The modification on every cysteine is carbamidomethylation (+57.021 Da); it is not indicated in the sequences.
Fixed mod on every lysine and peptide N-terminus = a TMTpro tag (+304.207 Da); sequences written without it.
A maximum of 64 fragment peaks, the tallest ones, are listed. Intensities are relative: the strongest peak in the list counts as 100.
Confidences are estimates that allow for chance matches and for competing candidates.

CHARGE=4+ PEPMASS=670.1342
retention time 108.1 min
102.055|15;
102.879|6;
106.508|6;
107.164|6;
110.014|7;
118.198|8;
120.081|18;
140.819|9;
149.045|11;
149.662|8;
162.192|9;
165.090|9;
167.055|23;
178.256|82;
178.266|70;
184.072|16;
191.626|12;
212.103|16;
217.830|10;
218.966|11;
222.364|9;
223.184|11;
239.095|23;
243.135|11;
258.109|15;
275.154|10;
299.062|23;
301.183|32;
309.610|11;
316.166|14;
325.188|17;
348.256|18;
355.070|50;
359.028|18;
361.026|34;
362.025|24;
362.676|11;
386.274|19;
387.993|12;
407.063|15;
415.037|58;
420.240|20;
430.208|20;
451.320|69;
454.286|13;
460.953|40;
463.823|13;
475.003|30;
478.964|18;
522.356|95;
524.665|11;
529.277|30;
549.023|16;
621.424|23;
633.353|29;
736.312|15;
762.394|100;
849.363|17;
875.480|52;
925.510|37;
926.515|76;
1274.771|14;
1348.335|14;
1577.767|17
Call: DVNEIPFANVPNISELVAK
Est. probability: 90%
Modifications: only the fixed ones
Theoretical neutral mass: 2676.4984 Da
Precursor error: +3.5 ppm
Explained intensity: 33%
Cleavages seen: 8 of 18
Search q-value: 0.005
From protein: Protein mono-ADP-ribosyltransferase PARP4 (Parp4, E9PYK3)
Residues: 1175-1193
Taxon: Mus musculus
Peak identities: 102.055: E immonium | 120.081: F immonium | 316.166: internal PFA | 325.188: internal PNI | 420.240: b1 | 430.208: internal PFAN | 451.320: y1 | 522.356: y2 | 529.277: internal PFANV | 621.424: y3 | 633.353: b3 | 762.394: b4 | 875.480: b5 | 1274.771: y9

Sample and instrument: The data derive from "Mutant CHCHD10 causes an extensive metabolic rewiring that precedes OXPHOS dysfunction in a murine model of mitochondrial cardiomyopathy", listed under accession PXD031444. The material is from Mus musculus. Conditions of this sample: material: heart. Digested with trypsin. Spectra from Orbitrap Fusion Lumos, fragmentation method HCD.